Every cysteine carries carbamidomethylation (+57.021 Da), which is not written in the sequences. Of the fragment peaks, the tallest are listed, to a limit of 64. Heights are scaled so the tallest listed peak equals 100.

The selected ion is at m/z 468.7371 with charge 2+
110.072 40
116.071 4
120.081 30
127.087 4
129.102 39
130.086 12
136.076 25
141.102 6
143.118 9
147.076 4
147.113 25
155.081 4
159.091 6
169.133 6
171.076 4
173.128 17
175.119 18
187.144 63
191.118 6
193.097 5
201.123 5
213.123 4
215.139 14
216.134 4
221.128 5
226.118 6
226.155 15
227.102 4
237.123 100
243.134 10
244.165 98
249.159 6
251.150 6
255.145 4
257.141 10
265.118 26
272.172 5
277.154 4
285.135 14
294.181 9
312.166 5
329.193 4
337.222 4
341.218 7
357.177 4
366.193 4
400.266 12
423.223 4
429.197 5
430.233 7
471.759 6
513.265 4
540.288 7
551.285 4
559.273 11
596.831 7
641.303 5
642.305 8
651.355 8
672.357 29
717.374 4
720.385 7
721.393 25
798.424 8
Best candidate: TYLEADPK
Confidence: confident
Theoretical neutral mass: 935.4600 Da
Error: -0.4 ppm
Backbone bonds with an ion: 5 of 7
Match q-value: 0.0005
Source protein: phosphatidylinositol-3,4,5-trisphosphate 3-phosphatase (A0A0F7SSR7)
Position in protein: 116-123
Measured neutral mass: 935.460 Da
Residues the ladder does not order: T1-Y2, A5-D6
Peak assignments:
m/z 129.102: y1-H2O
m/z 130.086: y1-NH3
m/z 136.076: imm(Y)
m/z 147.113: y1
m/z 226.155: y2-H2O
m/z 237.123: a2
m/z 244.165: y2
m/z 265.118: b2
m/z 429.197: internal-LEAD
m/z 430.233: y4
m/z 559.273: y5
m/z 672.357: y6

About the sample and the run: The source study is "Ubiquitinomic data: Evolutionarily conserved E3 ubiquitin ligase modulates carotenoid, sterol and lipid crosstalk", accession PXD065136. Sample source (organism): Phaffia rhodozyma. Cleaved with trypsin. Recorded with HCD fragmentation (instrument: Q Exactive HF-X).